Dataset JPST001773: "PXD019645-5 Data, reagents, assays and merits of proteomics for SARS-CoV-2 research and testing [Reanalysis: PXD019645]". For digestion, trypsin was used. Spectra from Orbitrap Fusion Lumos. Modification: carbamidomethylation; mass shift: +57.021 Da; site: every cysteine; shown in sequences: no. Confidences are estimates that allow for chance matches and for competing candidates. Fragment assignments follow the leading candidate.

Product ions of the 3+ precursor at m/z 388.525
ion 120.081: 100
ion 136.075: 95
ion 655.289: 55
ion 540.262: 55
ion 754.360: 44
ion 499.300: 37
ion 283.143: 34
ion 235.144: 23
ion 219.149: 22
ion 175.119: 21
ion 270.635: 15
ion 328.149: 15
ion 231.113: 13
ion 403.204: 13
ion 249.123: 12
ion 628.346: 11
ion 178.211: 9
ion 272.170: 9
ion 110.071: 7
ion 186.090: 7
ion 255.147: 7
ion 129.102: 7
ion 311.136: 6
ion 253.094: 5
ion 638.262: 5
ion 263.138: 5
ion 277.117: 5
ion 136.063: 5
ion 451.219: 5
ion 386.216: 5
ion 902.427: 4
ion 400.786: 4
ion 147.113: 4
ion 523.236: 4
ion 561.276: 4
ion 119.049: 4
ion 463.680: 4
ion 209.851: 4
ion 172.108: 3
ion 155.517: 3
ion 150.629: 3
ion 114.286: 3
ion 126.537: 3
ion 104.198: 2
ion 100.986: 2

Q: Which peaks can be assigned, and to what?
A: 110.071 = imm H, 120.081 = imm F, 136.075 = imm Y, 175.119 = y1, 235.144 = a2, 253.094 = int DH, 263.138 = b2, 270.635 = y4^2, 283.143 = int YF-CO, 311.136 = int YF, 328.149 = y5^2, 403.204 = y3, 451.219 = y7^2, 523.236 = y4-NH3, 540.262 = y4, 638.262 = y5-NH3, 655.289 = y5, 754.360 = y6

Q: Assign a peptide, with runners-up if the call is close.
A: VYFVDHNNR 0.99

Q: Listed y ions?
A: y1, y3, y4, y5, y6 and y7.

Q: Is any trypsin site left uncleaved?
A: No site was missed.

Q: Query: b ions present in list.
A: b2.